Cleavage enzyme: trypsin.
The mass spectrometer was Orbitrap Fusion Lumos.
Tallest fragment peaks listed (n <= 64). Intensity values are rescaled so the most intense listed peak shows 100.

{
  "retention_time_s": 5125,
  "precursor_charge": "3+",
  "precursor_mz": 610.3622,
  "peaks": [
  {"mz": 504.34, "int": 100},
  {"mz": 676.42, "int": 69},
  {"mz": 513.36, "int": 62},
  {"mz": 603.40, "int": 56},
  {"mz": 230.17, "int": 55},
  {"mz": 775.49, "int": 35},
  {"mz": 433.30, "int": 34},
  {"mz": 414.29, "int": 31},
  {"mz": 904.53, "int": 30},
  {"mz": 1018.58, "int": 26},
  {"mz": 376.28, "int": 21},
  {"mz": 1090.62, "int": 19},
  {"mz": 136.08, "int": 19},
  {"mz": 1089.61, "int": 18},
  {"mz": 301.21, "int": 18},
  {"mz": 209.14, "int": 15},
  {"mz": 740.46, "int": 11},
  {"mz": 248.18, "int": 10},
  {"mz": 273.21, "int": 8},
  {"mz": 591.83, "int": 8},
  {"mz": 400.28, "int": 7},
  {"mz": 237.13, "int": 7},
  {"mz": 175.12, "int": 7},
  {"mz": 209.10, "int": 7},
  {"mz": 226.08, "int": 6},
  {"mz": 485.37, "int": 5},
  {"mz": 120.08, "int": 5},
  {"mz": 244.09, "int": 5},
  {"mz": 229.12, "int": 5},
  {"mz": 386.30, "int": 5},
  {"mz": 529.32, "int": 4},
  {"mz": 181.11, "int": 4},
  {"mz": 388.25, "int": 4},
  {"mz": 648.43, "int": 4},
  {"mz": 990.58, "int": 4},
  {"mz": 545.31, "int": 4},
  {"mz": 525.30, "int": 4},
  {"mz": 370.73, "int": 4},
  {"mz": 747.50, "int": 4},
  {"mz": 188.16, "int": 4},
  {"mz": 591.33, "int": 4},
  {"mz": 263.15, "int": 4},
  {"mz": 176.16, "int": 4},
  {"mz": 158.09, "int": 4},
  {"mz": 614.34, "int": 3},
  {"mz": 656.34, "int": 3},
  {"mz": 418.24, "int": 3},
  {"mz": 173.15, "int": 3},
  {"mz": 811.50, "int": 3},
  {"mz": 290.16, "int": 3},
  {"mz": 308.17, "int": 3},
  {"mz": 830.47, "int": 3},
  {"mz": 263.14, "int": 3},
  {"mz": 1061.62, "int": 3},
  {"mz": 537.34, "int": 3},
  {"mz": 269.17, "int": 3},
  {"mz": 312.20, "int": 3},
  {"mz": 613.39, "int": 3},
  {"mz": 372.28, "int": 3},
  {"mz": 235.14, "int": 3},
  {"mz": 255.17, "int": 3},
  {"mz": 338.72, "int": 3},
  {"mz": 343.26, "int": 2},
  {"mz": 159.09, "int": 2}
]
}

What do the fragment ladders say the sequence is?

Taking the precursor at m/z 610.3622 with its charge of 3+, we get a neutral mass of 1828.065 Da.

y ions, from the C-terminus, starting at water plus a proton (19.018):
y1 376.28: +357.26 = K(+229.16)
y2 433.30: +57.02 = G
y3 504.34: +71.04 = A
y4 603.40: +99.06 = V
y5 740.46: +137.06 = H
y6 811.50: +71.04 = A
Difference between MH+ and the last y ion: 1017.57 = a gap that this step does not resolve

b ions read from the N-terminal end; the starting point is a proton (1.007):
b1 301.21: +300.20 = A with the terminal +229.16
b2 414.29: +113.08 = L/I
b3 513.36: +99.07 = V
b4 676.42: +163.06 = Y
b5 775.49: +99.07 = V
b6 904.53: +129.04 = E
b7 1018.58: +114.05 = N
b8 1089.61: +71.03 = A

Match: (+229.16)-ALVYVENAHVAGK(+229.16), calculated mass 1828.061 Da. The masses do not tell L from I, so that choice is not read from the ladders.

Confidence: 0.99
Matched peaks:
136.08,immonium Y
181.11,int. AH-CO
209.10,int. AH
209.14,int. HV-CO
226.08,int. EN-H2O
229.12,int. VE
230.17,tag ion
235.14,int. VY-CO
237.13,int. HV
244.09,int. EN
263.14,int. VY
273.21,a1
301.21,b1
308.17,int. AHV
370.73,y5²⁺
376.28,y1
386.30,a2
414.29,b2
433.30,y2
485.37,a3
504.34,y3
513.36,b3
603.40,y4
648.43,a4
676.42,b4
740.46,y5
747.50,a5
775.49,b5
811.50,y6
904.53,b6
990.58,a7
1018.58,b7
1061.62,a8
1089.61,b8
1090.62,b8 M+1